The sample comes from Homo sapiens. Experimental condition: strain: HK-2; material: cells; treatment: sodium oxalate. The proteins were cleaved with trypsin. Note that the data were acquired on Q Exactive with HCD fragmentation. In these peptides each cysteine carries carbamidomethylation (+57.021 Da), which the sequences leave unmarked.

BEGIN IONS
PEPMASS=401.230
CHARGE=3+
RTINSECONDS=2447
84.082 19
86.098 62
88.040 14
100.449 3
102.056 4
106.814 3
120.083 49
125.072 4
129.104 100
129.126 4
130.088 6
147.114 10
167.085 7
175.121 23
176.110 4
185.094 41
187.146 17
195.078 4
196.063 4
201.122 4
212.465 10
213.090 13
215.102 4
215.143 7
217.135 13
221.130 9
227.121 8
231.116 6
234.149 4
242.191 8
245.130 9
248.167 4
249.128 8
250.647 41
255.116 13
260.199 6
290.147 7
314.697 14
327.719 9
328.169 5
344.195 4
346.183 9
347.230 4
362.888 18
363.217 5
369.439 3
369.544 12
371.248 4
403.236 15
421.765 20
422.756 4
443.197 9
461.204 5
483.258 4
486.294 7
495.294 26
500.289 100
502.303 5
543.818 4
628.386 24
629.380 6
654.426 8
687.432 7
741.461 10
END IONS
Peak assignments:
ion	m/z
y1 +R	175.121
y2 +D	290.147
y3 +L	403.236
y4 +P	500.289
y4(2+)	250.647
y5 +K	628.386
y5(2+)	314.697
y6 +I	741.461
y7(2+) +T	421.765
y8(2+) +F	495.294
y9(2+) +P	543.818
y9(3+)	362.888
b2 +DP	213.090
b4 +FT	461.204
y4-17	483.258
y8-18(2+)	486.294
b2-18	195.078
b4-18	443.197
a1	88.040
a2	185.094
int. TI-28	187.146
int. TI	215.143
int. PF-28	217.135
int. FT-28	221.130
int. FT-18	231.116
int. IK	242.191
int. PF	245.130
int. FT	249.128
int. PFT-18	328.169
int. PFT	346.183
Imm-K-17	84.082
Imm-L/I	86.098
Imm-F	120.083
Top hit: DPFTIKPLDR
Chance of being right: 99%
Explained intensity: 69%
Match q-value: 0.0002
Protein's organism: Homo sapiens
Observed mass: 1200.668 Da
Order not fixed by the main ion series: none